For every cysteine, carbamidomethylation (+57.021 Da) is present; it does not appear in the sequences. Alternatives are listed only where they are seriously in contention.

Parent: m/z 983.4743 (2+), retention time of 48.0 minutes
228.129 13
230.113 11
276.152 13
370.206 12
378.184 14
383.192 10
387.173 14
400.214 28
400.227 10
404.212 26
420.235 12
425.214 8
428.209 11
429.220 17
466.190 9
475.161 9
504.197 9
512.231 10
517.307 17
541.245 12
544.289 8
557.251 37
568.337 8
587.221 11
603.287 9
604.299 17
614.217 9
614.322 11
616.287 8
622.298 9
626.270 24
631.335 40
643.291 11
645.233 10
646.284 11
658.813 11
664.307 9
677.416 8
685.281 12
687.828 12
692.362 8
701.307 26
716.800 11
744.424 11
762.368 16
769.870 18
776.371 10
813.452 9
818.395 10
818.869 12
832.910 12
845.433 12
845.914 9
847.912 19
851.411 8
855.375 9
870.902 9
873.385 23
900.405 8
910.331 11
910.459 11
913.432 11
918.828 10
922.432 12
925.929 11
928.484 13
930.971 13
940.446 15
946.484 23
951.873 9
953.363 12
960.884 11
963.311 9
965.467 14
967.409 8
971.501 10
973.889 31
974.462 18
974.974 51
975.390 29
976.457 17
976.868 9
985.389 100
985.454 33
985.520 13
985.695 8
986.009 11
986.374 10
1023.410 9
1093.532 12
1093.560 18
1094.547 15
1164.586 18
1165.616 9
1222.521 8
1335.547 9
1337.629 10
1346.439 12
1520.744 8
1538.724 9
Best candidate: AAEGVESGTAFSDINLQEK
Confidence: near certain, 99%
Mods: none | Precursor mass error: +0.7 ppm | Share of listed intensity explained: 32% | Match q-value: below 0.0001 | From protein: CXXC motif containing zinc binding protein (CZIB, Q9NWV4) | Location: 117-135
Assignments: 276.152 = y2; 404.212 = y3; 517.307 = y4; 631.335 = y5; 744.424 = y6; 946.484 = y8; 1093.560 = y9; 1164.586 = y10; 1538.724 = y14; 769.870 = y14++; 847.912 = y16++; 428.209 = b5; 557.251 = b6; 701.307 = b8; 873.385 = b10; 1222.521 = b13; 614.322 = y5-NH3; 928.484 = y8-H2O; 1520.744 = y14-H2O; 626.270 = b7-H2O; 855.375 = b10-H2O; 974.462 = precursor-H2O++; 974.974 = precursor-NH3++; 230.113 = GTA internal

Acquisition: Sample organism: Homo sapiens. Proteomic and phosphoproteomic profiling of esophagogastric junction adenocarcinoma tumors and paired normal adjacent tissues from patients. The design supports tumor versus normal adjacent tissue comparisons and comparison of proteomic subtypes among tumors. Experimental condition: material: esophagogastric junction tissue. Proteins were digested with trypsin. Data were collected on autoflex.